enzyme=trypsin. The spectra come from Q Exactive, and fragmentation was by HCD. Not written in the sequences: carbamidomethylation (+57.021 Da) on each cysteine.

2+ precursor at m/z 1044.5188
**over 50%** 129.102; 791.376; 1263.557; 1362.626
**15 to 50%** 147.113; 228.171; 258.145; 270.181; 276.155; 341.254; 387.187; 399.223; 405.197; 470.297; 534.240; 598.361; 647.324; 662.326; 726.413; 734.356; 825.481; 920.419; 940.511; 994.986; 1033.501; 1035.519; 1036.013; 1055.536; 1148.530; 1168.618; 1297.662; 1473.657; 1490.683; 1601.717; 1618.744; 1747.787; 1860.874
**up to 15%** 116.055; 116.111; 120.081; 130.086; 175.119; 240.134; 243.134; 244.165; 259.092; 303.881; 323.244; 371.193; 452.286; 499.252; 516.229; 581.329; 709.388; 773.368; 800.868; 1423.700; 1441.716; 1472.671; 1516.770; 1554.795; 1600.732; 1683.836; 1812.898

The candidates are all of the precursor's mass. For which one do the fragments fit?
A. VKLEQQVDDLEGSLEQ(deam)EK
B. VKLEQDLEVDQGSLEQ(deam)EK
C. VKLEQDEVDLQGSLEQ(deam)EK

A, that is, VKLEQQVDDLEGSLEQ(deam)EK. Matched b and y ions: 31 for A, 21 for B and 21 for C.

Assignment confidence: 99%
Annotation:
147.11,y1
276.16,y2
405.20,y3
534.24,y4
647.32,y5
734.36,y6
791.38,y7
920.42,y8
1033.50,y9
1148.53,y10
1263.56,y11
1362.63,y12
1490.68,y13
1618.74,y14
1747.79,y15
1860.87,y16
994.99,y17++
228.17,b2
341.25,b3
470.30,b4
598.36,b5
726.41,b6
825.48,b7
940.51,b8
1055.54,b9
1168.62,b10
1297.66,b11
1441.72,b13
1554.80,b14
1683.84,b15
1812.90,b16
129.10,y1-H2O
130.09,y1-NH3
258.15,y2-H2O
387.19,y3-H2O
516.23,y4-H2O
773.37,y7-H2O
1472.67,y13-H2O
1473.66,y13-NH3
1600.73,y14-H2O
1601.72,y14-NH3
800.87,y14-H2O++
323.24,b3-H2O
452.29,b4-H2O
581.33,b5-NH3
709.39,b6-NH3
1423.70,b13-H2O
1035.52,parent-H2O++
1036.01,parent-NH3++
243.13,int LE
259.09,int EQ(deam)
371.19,int LEQ
499.25,int LEQQ